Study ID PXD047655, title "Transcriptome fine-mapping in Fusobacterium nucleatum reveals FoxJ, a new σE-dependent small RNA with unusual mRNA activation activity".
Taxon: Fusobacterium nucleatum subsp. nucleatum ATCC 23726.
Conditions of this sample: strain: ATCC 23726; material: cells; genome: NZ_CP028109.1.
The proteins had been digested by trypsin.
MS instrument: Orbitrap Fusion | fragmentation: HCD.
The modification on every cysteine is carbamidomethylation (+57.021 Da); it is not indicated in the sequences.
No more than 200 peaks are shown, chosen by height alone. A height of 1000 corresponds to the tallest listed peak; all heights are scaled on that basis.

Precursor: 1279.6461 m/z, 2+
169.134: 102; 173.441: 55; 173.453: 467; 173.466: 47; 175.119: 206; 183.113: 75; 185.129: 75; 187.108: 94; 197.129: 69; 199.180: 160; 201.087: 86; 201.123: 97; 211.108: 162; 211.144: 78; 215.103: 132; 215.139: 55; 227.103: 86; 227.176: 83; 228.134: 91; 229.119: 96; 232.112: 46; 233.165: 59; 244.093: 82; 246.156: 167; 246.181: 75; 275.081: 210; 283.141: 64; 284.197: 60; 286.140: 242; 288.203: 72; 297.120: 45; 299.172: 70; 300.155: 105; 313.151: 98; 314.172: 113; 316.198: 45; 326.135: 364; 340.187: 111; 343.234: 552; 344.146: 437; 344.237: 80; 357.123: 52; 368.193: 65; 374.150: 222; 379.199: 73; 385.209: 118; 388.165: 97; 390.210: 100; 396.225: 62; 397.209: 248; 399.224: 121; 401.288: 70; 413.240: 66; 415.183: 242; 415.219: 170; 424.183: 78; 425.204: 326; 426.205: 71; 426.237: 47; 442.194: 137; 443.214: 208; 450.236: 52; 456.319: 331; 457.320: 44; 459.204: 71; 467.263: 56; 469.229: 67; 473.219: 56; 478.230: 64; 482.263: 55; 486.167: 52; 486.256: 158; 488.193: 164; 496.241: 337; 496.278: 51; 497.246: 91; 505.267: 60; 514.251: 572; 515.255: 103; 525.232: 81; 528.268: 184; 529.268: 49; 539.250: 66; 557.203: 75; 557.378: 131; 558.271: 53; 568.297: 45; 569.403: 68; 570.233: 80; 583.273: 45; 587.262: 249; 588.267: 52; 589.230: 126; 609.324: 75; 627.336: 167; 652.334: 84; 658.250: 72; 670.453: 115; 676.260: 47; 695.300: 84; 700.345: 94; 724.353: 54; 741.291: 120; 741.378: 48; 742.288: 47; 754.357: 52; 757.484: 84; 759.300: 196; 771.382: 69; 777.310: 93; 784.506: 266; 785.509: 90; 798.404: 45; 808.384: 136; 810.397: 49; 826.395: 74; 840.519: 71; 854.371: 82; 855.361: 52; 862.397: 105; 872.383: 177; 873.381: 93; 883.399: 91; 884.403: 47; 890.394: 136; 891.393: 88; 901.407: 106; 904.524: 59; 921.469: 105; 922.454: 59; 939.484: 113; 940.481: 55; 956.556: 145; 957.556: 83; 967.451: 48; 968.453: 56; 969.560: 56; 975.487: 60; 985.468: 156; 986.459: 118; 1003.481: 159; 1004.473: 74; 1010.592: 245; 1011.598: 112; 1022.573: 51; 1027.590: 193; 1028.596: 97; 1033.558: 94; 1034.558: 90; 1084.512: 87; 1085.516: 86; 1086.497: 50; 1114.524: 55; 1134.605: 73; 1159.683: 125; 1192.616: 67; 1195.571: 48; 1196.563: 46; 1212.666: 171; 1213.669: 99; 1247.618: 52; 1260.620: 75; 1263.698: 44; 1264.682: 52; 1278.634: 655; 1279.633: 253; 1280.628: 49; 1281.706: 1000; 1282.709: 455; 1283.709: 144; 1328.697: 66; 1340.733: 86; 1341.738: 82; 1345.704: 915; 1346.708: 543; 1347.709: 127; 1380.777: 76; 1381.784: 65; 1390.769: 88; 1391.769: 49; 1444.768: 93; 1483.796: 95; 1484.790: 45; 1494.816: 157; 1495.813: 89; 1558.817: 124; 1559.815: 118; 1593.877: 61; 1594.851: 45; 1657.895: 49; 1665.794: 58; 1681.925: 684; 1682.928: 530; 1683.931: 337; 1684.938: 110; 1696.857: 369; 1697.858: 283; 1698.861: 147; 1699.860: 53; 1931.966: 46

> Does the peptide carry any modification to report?
Yes, it bears oxidation on M16.

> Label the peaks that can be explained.
246.181 y2 +VK
343.234 y3 +P
456.319 y4 +L
569.403 y5 +I
670.453 y6 +T
757.484 y7 +S
904.524 y8 +M[+15.9949]
1033.558 y9 +E
1134.605 y10 +T
1345.704 y12 +PN
1444.768 y13 +V
1558.817 y14 +N
1657.895 y15 +V
1931.966 y17 +NC
229.119 b2 +EV
344.146 b3 +D
443.214 b4 +V
514.251 b5 +A
627.336 b6 +I
741.378 b7 +N
901.407 b8 +C
1114.524 b10 +VN
840.519 y8-CH4SO
969.560 y9-CH4SO
1281.706 y12-CH4SO
1380.777 y13-CH4SO
1494.816 y14-CH4SO
1593.877 y15-CH4SO
211.108 b2-H2O
326.135 b3-H2O
425.204 b4-H2O
496.241 b5-H2O
609.324 b6-H2O
724.353 b7-NH3
883.399 b8-H2O
1195.571 b11-H2O
201.123 a2
415.219 a4
486.256 a5
284.197 VAI internal
286.140 DVA internal
299.172 AIN internal
313.151 PNT internal
314.172 VDV internal
374.150 NCV internal
385.209 VDVA internal
388.165 INC internal
399.224 DVAI internal
442.194 PNTE internal
459.204 AINC internal
473.219 CVNV internal
488.193 NCVN internal
589.230 PNTEM[+15.9949] internal
676.260 PNTEM[+15.9949]S internal
344.237 y3 iso1
426.205 b4-H2O iso1
457.320 y4 iso1
497.246 b5-H2O iso1
515.255 b5 iso1
884.403 b8-H2O iso1
1034.558 y9 iso1
1282.709 y12-CH4SO iso1
1283.709 y12-CH4SO iso2
1346.708 y12 iso1
1347.709 y12 iso2
1381.784 y13-CH4SO iso1
1495.813 y14-CH4SO iso1
1559.815 y14 iso1

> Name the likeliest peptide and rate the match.
EVDVAINCVNVPNTEM[+15.9949]STILPVK
Estimated confidence: very strong, 99%

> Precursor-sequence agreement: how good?
Computed m/z 1279.6457, giving +0.3 ppm error.

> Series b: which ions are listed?
b2, b3, b4, b5, b6, b7, b8 and b10.